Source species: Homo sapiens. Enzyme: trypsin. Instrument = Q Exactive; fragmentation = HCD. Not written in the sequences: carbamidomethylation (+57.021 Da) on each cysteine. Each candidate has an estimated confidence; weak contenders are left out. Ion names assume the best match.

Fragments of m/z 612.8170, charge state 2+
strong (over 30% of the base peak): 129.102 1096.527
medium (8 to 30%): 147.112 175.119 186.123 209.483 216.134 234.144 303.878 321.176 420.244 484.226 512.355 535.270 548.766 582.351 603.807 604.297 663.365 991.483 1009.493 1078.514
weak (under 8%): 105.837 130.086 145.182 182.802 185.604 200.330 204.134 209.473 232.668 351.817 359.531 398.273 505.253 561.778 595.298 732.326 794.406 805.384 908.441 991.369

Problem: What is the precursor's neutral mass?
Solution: A neutral mass of 1223.619 Da follows from (m/z − 1.00728) × 2.

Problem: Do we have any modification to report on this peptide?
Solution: No reportable modification.

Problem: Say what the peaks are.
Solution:
ion	m/z
y1 +K	147.112
y2 +S	234.144
y3 +S	321.176
y4 +V	420.244
y5 +D	535.270
y6 +K	663.365
y7 +M	794.406
y8 +N	908.441
y9 +T	1009.493
y9(2+)	505.253
y10 +S	1096.527
y10(2+)	548.766
b2 +KS	216.134
b7	805.384
b9 +VS	991.483
b10 +S	1078.514
y1-H2O	129.102
y1-NH3	130.086
parent-H2O(2+)	603.807
parent-NH3(2+)	604.297

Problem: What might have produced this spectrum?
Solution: KSTNMKDVSSK (99%)

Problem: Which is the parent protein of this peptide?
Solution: Isoform 3 of Aspartyl/asparaginyl beta-hydroxylase (ASPH, Q12797-3), residues 184 to 194.

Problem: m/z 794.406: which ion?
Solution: You are looking at y7 at m/z 794.406, which corresponds to the last 7 residues (MKDVSSK), charge 1+.